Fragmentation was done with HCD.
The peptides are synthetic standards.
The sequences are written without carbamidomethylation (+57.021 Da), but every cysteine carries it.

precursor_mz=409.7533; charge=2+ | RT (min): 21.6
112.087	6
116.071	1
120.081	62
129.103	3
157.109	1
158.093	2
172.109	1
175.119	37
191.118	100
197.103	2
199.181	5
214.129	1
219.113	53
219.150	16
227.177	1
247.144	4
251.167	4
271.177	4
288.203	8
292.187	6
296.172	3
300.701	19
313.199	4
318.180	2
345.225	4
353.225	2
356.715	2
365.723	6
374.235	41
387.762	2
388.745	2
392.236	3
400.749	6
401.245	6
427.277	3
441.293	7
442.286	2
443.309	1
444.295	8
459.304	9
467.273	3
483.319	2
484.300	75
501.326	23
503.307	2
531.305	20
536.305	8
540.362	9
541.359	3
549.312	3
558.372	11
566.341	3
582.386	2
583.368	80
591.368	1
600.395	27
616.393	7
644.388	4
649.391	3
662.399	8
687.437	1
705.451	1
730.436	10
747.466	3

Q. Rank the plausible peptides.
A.
* AFVGRIR - 95%

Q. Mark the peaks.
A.
112.087  imm. R-NH3
120.081  imm. F
157.109  y_1-H2O
158.093  y_1-NH3
175.119  y_1
191.118  a_2
214.129  internal GR
219.113  b_2
219.150  internal FV-CO
247.144  internal FV
251.167  y_4^2+
271.177  y_2-NH3
288.203  y_2
292.187  y_5-NH3^2+
300.701  y_5^2+
313.199  internal VGR
318.180  b_3
365.723  y_6-NH3^2+
374.235  y_6^2+
400.749  prec-H2O^2+
401.245  prec-NH3^2+
427.277  y_3-NH3
483.319  y_4-H2O
484.300  y_4-NH3
501.326  y_4
503.307  a_5
531.305  b_5
583.368  y_5-NH3
600.395  y_5
616.393  a_6
644.388  b_6
730.436  y_6-NH3
747.466  y_6

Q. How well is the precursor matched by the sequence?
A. The error is -0.3 ppm relative to the theoretical m/z of 409.7534.

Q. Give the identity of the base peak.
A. The ion a_2 accounts for m/z 191.118: the first 2 residues (AF), charge 1+, minus CO.

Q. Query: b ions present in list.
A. b2, b3, b5 and b6.

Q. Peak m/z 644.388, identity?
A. m/z 644.388 is b_6: the first 6 residues (AFVGRI), charge 1+.